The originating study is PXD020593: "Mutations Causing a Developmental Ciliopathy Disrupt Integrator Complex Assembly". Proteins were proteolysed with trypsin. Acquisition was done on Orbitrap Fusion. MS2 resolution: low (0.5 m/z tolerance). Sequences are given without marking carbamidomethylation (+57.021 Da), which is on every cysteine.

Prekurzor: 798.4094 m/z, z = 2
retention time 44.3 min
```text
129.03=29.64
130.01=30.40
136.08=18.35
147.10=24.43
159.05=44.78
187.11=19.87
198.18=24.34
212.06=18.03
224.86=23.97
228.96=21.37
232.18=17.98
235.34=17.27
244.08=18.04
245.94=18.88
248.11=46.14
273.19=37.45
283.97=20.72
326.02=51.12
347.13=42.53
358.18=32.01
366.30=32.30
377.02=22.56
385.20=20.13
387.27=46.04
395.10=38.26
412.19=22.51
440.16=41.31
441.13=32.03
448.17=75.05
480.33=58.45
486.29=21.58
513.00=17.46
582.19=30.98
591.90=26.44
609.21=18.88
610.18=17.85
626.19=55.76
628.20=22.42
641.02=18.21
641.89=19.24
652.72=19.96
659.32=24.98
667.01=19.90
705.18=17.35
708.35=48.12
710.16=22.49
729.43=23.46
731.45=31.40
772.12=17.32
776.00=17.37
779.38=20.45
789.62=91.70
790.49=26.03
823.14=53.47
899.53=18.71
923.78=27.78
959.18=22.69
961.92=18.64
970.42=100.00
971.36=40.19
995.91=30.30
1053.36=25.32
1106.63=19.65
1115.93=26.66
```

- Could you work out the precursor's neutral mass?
  By the relation M = (m/z − 1.00728) × 2, M is 1594.804 Da.

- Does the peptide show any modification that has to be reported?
  Yes, it is modified: cyclisation to pyroglutamate on the N-terminus.

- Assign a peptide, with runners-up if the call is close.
  [-17.0265]-QLTNWFDFLTVTK
P(correct): 99%

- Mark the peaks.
  147.10 [y1] | 248.11 [y2] | 347.13 [y3] | 448.17 [y4] | 708.35 [y6] | 970.42 [y8] | 326.02 [b3] | 440.16 [b4] | 626.19 [b5] | 129.03 [y1-18] | 130.01 [y1-17] | 609.21 [b5-17] | 412.19 [y7^2 or a4] | 789.62 [p-18^2] | 159.05 [immonium W] | 971.36 [y8 M+1]

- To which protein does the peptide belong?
  LD13895p (velo, Q9VRY4, Drosophila melanogaster), residues 1649 to 1661.